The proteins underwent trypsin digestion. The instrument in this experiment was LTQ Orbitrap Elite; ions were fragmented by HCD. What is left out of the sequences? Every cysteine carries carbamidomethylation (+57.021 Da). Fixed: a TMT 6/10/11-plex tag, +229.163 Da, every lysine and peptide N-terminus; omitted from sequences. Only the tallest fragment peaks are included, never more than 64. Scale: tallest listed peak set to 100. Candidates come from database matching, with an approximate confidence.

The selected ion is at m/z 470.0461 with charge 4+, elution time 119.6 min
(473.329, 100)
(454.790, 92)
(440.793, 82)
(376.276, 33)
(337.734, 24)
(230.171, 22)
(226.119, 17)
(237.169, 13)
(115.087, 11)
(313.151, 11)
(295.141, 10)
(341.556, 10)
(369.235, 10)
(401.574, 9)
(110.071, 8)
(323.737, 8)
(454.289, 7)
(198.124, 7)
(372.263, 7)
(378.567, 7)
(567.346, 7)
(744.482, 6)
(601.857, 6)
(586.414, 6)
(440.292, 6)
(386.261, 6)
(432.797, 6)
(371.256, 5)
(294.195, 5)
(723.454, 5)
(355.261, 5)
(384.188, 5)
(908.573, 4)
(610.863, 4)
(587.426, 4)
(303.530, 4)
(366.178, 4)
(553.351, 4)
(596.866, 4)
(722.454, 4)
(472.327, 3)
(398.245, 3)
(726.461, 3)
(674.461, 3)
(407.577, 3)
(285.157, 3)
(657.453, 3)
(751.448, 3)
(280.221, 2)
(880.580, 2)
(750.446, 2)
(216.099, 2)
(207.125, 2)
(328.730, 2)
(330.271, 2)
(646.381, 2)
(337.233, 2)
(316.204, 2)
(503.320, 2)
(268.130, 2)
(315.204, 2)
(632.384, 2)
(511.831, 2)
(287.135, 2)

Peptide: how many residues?
11 residues in total.

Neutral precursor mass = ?
The value is 1876.155 Da, the product of (m/z − 1.00728) and 4.

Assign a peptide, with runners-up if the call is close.
KSPHPQSALPK
Match confidence: secure
Next best: nothing close

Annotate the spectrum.
473.329 y2; 454.790 b4++; 376.276 y1; 337.734 b2++; 230.171 whole tag; 226.119 internal PQ; 237.169 y2++; 313.151 internal PQS; 295.141 internal PQS-H2O; 110.071 imm(H); 198.124 internal PQ-CO; 378.567 b6+++; 567.346 b6++; 744.482 y5; 601.857 b7-H2O++; 586.414 y3; 386.261 b3++; 384.188 internal PQSA; 908.573 b4; 610.863 b7++; 587.426 b1; 303.530 b4+++; 674.461 b2; 407.577 b7+++; 657.453 y4; 751.448 b10++; 880.580 a4; 216.099 internal QS; 328.730 b2-H2O++; 646.381 b8++; 503.320 b5++; 287.135 internal QSA

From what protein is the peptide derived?
Myb-binding protein 1A (Mybbp1a, Q7TPV4), residues 1302 to 1312.

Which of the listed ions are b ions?
b1, b2, b3, b4, b5, b6, b7, b8 and b10.